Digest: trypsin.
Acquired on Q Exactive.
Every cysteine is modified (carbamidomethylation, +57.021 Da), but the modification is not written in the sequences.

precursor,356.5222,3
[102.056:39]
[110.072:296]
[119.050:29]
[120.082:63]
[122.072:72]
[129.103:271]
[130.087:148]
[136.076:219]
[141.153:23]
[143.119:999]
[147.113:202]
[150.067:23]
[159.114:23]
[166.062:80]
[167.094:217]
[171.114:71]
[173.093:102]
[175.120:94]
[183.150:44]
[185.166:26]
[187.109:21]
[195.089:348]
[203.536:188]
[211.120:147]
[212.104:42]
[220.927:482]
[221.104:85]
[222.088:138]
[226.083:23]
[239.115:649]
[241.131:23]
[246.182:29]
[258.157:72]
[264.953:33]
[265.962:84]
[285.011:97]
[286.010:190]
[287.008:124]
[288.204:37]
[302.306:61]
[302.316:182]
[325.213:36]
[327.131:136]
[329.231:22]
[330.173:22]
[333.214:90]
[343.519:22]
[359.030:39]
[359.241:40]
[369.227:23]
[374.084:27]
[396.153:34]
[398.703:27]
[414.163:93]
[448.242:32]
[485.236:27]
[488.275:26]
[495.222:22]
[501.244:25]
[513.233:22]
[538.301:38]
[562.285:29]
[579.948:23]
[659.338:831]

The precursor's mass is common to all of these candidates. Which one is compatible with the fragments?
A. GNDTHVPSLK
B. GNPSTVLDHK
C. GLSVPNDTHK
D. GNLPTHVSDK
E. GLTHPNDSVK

E fits best. Count of matched b and y ions: 1 for A, 1 for B, 2 for C, 2 for D and 9 for E.

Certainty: 99%
Annotated peaks:
110.072 imm(H)
129.103 y1-H2O+
130.087 y1-NH3+
143.119 a2+
147.113 y1+
171.114 b2+
246.182 y2+
327.131 internal PND
330.173 y6++
333.214 y3+
398.703 y7++
414.163 internal PNDS
448.242 y4+
513.233 internal PNDSV
562.285 y5+
659.338 y6+